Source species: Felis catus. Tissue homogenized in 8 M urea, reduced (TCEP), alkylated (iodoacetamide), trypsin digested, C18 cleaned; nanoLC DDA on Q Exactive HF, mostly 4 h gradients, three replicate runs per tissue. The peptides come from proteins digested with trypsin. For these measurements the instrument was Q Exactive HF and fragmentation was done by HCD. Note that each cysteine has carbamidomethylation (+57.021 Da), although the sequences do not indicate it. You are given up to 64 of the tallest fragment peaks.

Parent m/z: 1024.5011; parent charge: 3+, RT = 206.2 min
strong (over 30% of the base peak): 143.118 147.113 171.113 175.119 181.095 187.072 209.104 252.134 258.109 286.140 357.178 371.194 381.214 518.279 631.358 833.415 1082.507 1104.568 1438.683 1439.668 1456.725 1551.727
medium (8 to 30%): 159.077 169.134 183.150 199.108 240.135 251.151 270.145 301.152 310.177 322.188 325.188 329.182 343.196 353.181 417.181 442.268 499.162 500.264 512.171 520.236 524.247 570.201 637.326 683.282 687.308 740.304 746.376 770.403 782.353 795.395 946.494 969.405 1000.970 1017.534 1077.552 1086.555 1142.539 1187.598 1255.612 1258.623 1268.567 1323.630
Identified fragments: [(286.140, "b3"), (171.113, "b2"), (518.279, "y4"), (1438.683, "b14"), (258.109, "int(ADA)"), (357.178, "b4"), (209.104, "int(AH)"), (833.415, "y7"), (631.358, "y5"), (1104.568, "y10"), (147.113, "y1"), (181.095, "int(PT-H2O)"), (143.118, "a2"), (1551.727, "b15"), (187.072, "int(AD)"), (381.214, "y3"), (371.194, "int(ADAL)"), (252.134, "int(PTA-H2O)"), (499.162, "int(HMDD)"), (310.177, "y2"), (746.376, "y6"), (946.494, "y8"), (1017.534, "y9"), (199.108, "int(PT)"), (1142.539, "y21-H2O^2+"), (770.403, "b8"), (270.145, "int(PTA)"), (329.182, "a4"), (301.152, "int(TQA)"), (325.188, "int(LTQ-H2O)"), (417.181, "int(PTAM[Oxidation])"), (343.196, "int(LTQ)"), (251.151, "int(LH)"), (1323.630, "b13"), (322.188, "int(LHA)"), (1086.555, "y10-H2O"), (500.264, "y9-H2O^2+"), (159.077, "int(SA)")]
Rank 1: VADALTQAVAHMDDLPTAM[Oxidation]SALSDLHAYK 0.98
Mods: oxidation on M19; Formula: C132H211N35O45S2; Calculated monoisotopic mass: 3070.4740 Da; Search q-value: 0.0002